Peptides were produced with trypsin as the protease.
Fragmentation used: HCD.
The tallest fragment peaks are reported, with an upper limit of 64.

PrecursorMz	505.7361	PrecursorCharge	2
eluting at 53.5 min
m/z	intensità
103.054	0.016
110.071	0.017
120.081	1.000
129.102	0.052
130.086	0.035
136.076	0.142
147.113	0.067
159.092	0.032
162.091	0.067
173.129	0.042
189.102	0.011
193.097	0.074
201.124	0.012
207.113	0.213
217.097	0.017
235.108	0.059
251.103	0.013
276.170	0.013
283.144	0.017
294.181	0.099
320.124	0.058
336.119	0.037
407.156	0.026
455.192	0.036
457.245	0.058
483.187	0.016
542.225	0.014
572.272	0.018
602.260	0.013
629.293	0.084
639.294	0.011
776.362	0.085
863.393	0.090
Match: FSFGDYFK (near certain)
Mods: none; Chemical formula: C51H63N9O13; Explained intensity: 85%; Observed mass: 1009.458 Da; Peptide ends: one end was not made by the enzyme; Order not fixed by the main ion series: none
Fragment assignments:
F immonium	120.081
y1-H2O	129.102
y1-NH3	130.086
Y immonium	136.076
y1	147.113
a2	207.113
b2-H2O	217.097
b2	235.108
y2-H2O	276.170
y2	294.181
int. FGD	320.124
int. GDY	336.119
int. SFGD	407.156
y3	457.245
int. FGDY	483.187
y4	572.272
y5	629.293
y6	776.362
y7	863.393